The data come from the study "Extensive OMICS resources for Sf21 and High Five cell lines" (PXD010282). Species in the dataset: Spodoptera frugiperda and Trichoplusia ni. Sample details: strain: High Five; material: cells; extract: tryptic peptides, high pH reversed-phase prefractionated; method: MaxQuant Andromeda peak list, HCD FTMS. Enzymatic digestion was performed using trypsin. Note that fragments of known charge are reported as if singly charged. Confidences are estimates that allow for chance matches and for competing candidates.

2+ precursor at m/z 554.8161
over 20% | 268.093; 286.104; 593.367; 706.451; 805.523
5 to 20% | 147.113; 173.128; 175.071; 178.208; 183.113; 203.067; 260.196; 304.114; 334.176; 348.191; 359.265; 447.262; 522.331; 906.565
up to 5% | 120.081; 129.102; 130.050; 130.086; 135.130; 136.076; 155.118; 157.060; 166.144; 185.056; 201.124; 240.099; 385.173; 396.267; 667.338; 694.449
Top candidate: DSTVLAYVLK - 0.99
Modifications: none
Precursor error: +0.1 ppm
Bond coverage: 8 of 9
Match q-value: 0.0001
Order taken from the database: D1-S2
Fragment assignments:
y1 147.113
y2 260.196
y3 359.265
y4 522.331
y5 593.367
y6 706.451
y7 805.523
y8 906.565
b2 203.067
b3 304.114
y1-H2O 129.102
y1-NH3 130.086
b2-H2O 185.056
b3-H2O 286.104
b4-H2O 385.173
a2 175.071
int(TV-CO) 173.128
int(TV-H2O) 183.113
int(TV) 201.124
int(AYV) 334.176
int(LAY) 348.191
int(VLAY) 447.262
immonium Y 136.076